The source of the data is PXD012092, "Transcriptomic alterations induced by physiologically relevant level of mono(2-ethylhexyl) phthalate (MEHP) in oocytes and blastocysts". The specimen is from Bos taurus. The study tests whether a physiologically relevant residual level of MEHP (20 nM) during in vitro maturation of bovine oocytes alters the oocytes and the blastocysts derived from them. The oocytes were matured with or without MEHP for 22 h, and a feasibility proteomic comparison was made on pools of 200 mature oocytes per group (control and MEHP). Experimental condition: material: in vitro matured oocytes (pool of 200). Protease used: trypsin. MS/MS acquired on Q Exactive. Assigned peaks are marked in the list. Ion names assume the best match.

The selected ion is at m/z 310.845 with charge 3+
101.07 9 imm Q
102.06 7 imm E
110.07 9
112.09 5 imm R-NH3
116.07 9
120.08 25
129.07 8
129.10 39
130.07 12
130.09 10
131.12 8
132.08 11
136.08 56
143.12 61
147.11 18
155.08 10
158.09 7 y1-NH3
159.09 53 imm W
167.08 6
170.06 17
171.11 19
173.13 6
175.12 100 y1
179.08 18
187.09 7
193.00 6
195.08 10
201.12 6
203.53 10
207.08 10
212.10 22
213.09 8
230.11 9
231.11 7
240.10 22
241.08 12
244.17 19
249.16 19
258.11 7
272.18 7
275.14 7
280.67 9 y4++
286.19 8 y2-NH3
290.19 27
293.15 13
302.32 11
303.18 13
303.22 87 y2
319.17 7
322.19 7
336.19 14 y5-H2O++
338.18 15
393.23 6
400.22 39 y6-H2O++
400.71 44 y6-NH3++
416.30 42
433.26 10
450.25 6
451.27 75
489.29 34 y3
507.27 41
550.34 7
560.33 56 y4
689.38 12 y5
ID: IQEAWKR
Probability: 0.99
Elemental formula: C42H67N13O11; Theoretical neutral mass: 929.5083 Da; Backbone bonds with an ion: 5 of 6; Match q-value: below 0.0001; Protein match: Sideroflexin-4 (SFXN4, Q3T0M2); Protein's organism: Bos taurus; Neutral mass: 929.513 Da